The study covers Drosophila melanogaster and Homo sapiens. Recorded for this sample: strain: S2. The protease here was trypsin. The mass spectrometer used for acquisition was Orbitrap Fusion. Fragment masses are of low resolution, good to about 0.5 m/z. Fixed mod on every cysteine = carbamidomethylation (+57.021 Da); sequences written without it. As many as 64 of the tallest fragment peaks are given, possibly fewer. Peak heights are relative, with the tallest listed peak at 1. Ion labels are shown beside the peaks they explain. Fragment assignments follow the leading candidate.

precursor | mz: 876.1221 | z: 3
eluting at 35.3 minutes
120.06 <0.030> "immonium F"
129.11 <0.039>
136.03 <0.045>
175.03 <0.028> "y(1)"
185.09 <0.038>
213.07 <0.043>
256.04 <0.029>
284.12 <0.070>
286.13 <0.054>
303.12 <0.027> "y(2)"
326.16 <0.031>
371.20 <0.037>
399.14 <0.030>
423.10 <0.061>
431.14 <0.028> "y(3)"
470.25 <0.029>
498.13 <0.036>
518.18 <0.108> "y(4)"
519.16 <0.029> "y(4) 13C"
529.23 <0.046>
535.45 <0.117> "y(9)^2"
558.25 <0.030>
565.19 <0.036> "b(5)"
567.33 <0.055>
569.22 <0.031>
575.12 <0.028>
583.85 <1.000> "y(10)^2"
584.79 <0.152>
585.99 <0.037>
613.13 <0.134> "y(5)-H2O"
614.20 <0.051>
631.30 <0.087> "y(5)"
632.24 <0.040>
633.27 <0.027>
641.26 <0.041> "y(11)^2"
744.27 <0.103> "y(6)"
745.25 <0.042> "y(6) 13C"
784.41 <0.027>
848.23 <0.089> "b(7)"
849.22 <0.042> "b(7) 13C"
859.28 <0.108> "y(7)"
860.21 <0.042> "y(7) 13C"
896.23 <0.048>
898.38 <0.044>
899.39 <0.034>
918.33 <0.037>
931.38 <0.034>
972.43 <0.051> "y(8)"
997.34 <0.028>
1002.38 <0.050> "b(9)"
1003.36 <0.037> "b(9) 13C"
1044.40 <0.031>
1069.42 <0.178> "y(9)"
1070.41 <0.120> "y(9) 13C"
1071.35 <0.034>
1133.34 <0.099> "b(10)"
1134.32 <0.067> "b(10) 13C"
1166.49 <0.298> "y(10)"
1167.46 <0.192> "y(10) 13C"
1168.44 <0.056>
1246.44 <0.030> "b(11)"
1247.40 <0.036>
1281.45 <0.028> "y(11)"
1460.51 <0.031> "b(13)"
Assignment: MKGFTPWPGMIVDPPLDLLSQQR [99%]
Modifications: none
Formula: C120H188N30O32S2
Cleavages seen: 16 of 22
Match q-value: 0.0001
Taxon: Drosophila melanogaster
Observed mass: 2625.344 Da